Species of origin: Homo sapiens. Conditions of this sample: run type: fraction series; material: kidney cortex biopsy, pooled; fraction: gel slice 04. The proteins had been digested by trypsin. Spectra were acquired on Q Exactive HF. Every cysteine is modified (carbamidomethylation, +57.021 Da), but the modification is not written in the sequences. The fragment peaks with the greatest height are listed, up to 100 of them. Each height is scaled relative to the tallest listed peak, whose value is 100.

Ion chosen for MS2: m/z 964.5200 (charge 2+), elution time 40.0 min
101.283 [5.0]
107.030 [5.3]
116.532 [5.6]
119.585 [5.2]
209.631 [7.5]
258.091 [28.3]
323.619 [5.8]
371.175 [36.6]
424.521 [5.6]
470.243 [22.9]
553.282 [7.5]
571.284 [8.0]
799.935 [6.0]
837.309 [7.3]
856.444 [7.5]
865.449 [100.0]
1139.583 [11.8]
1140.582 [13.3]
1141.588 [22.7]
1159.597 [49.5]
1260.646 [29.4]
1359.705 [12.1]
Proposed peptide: VVPCLVTPVTGRENSTAK
Confidence: toss-up
Identified fragments: 1159.597 y11, 1260.646 y12, 1359.705 y13, 865.449 y16++, 1141.588 y11-H2O, 856.444 y16-H2O++, 258.091 PC internal, 371.175 PCL internal, 470.243 VPCL internal